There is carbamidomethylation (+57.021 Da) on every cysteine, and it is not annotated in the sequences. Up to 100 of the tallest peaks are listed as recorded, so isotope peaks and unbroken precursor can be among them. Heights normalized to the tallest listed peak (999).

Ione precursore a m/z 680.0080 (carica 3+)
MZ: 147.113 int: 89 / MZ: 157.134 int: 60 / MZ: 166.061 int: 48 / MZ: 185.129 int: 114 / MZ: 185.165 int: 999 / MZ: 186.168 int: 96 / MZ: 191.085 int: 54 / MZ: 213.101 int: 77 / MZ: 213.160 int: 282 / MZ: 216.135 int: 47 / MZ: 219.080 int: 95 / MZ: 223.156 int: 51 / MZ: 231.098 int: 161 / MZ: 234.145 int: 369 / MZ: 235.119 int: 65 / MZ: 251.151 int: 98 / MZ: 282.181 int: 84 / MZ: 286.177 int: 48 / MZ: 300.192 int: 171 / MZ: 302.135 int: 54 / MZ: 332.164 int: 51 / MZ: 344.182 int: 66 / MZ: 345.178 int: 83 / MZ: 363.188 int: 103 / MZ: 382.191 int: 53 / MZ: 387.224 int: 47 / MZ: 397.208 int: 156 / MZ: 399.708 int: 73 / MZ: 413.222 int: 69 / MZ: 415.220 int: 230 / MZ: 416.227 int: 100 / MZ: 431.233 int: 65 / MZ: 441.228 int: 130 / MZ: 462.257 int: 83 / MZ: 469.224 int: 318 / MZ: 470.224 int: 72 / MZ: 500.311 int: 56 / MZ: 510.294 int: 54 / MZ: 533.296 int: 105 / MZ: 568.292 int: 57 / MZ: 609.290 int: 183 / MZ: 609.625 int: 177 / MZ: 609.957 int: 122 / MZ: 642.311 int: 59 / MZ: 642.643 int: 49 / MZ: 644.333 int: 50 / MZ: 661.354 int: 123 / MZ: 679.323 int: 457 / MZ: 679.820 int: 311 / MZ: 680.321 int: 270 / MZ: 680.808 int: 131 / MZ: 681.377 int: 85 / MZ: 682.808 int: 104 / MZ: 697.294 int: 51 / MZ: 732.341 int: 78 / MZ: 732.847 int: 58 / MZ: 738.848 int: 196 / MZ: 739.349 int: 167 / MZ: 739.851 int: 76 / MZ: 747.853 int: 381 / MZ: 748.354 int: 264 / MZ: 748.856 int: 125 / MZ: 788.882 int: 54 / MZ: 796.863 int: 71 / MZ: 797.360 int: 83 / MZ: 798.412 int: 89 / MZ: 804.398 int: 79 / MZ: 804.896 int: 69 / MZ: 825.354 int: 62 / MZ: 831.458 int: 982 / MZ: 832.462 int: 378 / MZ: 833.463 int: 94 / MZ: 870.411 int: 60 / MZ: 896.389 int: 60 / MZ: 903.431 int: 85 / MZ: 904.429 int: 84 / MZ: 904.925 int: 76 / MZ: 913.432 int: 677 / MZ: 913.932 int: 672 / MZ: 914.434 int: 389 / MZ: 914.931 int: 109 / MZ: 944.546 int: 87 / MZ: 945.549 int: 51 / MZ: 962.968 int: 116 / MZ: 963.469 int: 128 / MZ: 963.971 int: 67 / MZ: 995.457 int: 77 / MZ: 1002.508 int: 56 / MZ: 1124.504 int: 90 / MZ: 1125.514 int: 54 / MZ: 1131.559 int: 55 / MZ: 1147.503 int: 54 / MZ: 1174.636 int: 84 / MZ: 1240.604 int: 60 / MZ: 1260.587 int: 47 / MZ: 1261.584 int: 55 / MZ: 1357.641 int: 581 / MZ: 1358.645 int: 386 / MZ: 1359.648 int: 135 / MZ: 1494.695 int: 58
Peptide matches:
* LVSMIHPEEGFHQAVESK [99%]
Mods: none
Share of listed intensity explained: 63%
Organism: Photorhabdus laumondii
Peak annotations: y1 (147.113) | y2 (234.145) | y3 (363.188) | y4 (462.257) | y5 (533.296) | y6 (661.354) | y7 (798.412) | y7++ (399.708) | y9 (1002.508) | y11 (1260.587) | y12 (1357.641) | y13 (1494.695) | y13++ (747.853) | y14++ (804.398) | y16++ (913.432) | y16+++ (609.290) | y17++ (962.968) | y17+++ (642.311) | b2 (213.160) | b3 (300.192) | b4 (431.233) | b11 (1240.604) | b14++ (788.882) | y2-H2O (216.135) | y3-H2O (345.178) | y13-H2O++ (738.848) | b3-H2O (282.181) | b4-H2O (413.222) | a2 (185.165) | SM-CO internal (191.085) | SM internal (219.080) | IH-CO internal (223.156) | HP internal (235.119) | IH internal (251.151) | SMI internal (332.164) | MIH internal (382.191) | SMIH internal (469.224) | PEEGFH internal (697.294) | a2 iso1 (186.168) | SMIH internal iso1 (470.224) | y16+++ iso1 (609.625) | y16+++ iso2 (609.957) | y17+++ iso1 (642.643) | y13-H2O++ iso1 (739.349) | y13-H2O++ iso2 (739.851) | y13++ iso1 (748.354) | y13++ iso2 (748.856) | y14++ iso1 (804.896) | y16++ iso1 (913.932) | y16++ iso2 (914.434) | y16++ iso3 (914.931) | y17++ iso1 (963.469) | y17++ iso2 (963.971) | y11 iso1 (1261.584) | y12 iso1 (1358.645) | y12 iso2 (1359.648)

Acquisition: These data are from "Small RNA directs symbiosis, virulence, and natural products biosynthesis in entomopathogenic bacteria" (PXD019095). Derived from Photorhabdus laumondii. Digestion was done with trypsin. Instrument for these spectra: Q Exactive.